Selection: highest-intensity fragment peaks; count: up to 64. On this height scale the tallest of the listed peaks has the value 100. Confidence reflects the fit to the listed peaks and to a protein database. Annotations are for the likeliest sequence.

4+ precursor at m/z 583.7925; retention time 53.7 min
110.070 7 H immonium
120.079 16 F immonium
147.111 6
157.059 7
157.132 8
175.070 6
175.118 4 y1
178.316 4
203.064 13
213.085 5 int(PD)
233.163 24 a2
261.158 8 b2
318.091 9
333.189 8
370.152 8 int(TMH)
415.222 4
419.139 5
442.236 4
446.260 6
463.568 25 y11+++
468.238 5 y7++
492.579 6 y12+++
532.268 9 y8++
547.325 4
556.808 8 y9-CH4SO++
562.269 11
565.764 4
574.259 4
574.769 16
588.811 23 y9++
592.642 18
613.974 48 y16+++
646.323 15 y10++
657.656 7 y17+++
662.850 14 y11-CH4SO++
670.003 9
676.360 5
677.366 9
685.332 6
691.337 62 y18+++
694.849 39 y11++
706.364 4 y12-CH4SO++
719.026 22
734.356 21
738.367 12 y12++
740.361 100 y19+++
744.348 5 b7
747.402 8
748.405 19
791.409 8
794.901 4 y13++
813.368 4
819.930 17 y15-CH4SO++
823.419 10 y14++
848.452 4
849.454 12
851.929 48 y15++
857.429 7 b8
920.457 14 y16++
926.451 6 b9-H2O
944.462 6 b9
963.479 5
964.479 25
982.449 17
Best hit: IFTMHGGLSPDLQSM(ox)EQIRR
Probability correct: 99%
Modifications: oxidation on M15 | Calculated monoisotopic mass: 2331.1464 Da | Error: -2.3 ppm | Cleavages seen: 14 of 19 | Neutral mass: 2331.141 Da | Order not fixed by the main ion series: S14-R19
Apparently also in the isolation window: SDDTAETLWK (2+), giving y1 147.111, b2 203.064, b3 318.091, y2 333.189, b4 419.139, y4 547.325, y5 676.360, y6 747.402, y7 848.452, y8 963.479

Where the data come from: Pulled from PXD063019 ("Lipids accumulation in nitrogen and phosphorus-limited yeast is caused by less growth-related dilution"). The study's record names Yarrowia lipolytica and Rhodotorula toruloides. Sample conditions: strain: IFO0880; material: cells; method: label-free data-dependent acquisition, Orbitrap Fusion Lumos. The digestion used trypsin. Fragmentation: HCD.